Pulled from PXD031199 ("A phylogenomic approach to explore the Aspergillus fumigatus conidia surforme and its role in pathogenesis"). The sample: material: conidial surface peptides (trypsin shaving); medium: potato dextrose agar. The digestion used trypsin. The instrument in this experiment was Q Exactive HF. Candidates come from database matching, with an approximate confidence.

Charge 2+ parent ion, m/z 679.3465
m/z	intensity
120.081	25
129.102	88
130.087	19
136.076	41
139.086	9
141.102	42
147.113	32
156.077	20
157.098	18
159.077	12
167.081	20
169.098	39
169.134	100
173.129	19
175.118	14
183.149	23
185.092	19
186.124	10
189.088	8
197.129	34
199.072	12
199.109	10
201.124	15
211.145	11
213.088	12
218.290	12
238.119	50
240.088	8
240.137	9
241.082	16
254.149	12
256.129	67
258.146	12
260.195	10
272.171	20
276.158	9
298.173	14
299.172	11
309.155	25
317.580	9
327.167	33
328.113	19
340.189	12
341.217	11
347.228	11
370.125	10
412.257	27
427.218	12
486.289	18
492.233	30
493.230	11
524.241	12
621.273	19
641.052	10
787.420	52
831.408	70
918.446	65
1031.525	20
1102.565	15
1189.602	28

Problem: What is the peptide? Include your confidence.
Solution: {"APSAISPIESEEK": "99%"}

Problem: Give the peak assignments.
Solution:
mz,ion
147.113,y1
276.158,y2
492.233,y4
621.273,y5
831.408,y7
918.446,y8
1031.525,y9
1102.565,y10
1189.602,y11
169.098,b2
256.129,b3
327.167,b4
129.102,y1-H2O
130.087,y1-NH3
258.146,y2-H2O
238.119,b3-H2O
309.155,b4-H2O
141.102,a2
299.172,a4
157.098,internal PS-CO
159.077,internal SA
167.081,internal PS-H2O
173.129,internal IS-CO
183.149,internal PI-CO
185.092,internal PS
201.124,internal IS
211.145,internal PI
340.189,internal PIE
427.218,internal SPIE

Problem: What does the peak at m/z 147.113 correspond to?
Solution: You are looking at y1 at m/z 147.113, which corresponds to the last residue (K), charge 1+.